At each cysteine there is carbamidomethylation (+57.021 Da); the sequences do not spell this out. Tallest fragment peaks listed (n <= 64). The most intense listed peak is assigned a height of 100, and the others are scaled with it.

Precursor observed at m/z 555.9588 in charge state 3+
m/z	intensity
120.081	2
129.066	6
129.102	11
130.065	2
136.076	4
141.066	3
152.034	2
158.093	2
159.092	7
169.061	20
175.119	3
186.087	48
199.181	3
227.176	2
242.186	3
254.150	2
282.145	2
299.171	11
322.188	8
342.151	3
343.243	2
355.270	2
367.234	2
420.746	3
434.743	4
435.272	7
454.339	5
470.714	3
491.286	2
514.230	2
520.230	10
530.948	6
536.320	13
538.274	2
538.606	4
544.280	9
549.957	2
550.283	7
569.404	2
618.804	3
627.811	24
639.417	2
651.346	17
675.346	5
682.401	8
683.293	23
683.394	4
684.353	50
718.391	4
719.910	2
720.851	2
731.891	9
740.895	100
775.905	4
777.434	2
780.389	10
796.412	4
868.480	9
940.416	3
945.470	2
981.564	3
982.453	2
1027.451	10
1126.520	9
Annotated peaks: 175.12 is y1, 322.19 is y2, 435.27 is y3, 536.32 is y4, 651.35 is y5, 780.39 is y6, 940.42 is y7, 470.71 is y7++, 1027.45 is y8, 514.23 is y8++, 1126.52 is y9, 627.81 is y10++, 684.35 is y11++, 740.90 is y12++, 186.09 is b2, 299.17 is b3, 639.42 is b6, 618.80 is y10-H2O++, 675.35 is y11-H2O++, 731.89 is y12-H2O++, 796.41 is y13-NH3++, 169.06 is b2-NH3, 282.15 is b3-NH3, 868.48 is b8-H2O, 434.74 is b8-H2O++, 158.09 is a2, 549.96 is p-H2O+++, 550.28 is p-NH3+++, 199.18 is internal LL-CO, 227.18 is internal LL, 242.19 is internal LK, 355.27 is internal LLK, 454.34 is internal LLKV, 120.08 is imm(F)
Putative IDs:
1. GQLLKVSCEDTLFR 99%
Chemical formula: C72H120N20O23S | Monoisotopic mass: 1664.8556 Da | Explained intensity: 75% | Bonds covered: 12 of 13 | Neutral mass: 1664.855 Da | Residues whose order the peaks leave open: G1-Q2
Probably mixed in: NARVIQWLYGCQR [z=3] - 520.23 is y4, 682.40 is b6, 683.29 is y5, 981.56 is b8, 982.45 is y7

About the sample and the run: Fragmentation method: HCD. These are synthetic peptides, not a digest.